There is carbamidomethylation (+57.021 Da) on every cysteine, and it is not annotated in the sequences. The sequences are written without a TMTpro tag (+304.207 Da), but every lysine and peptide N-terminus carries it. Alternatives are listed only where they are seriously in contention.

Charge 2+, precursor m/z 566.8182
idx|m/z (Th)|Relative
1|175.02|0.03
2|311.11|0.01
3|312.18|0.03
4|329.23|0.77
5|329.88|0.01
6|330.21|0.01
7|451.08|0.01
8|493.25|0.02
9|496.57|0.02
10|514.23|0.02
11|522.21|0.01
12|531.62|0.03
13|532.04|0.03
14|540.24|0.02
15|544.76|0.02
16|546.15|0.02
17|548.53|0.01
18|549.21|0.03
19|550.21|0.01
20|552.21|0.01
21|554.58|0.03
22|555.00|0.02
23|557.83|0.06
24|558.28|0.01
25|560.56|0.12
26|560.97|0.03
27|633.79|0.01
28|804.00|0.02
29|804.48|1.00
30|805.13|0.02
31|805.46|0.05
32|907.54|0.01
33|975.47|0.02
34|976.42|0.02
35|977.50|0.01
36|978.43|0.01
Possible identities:
#1 STPVDPGR | fairly high
Elemental formula: C42[13C]7H82N12[15N]2O16 | Theoretical neutral mass: 1131.6209 Da | Backbone bonds with an ion: 3 of 7 | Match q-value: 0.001 | Taxon: Streptomyces formicae | Precursor neutral mass: 1131.622 Da | Order taken from the database: S1-T2, P3-D5, P6-G7
Explained peaks: y1 at 175.02, y3-NH3 at 312.18, y3 at 329.23, b2 at 493.25, precursor-H2O^2 at 557.83, b5 at 804.48

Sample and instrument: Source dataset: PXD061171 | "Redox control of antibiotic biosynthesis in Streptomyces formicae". Material from Streptomyces formicae was analysed. Sample details: material: whole-cell biomass; medium: SFM agar; time: 5 days growth. Protease for the digest: trypsin. MS2 spectra: CID, acquired on Orbitrap Eclipse. Fragment masses are of low resolution, good to about 0.5 m/z.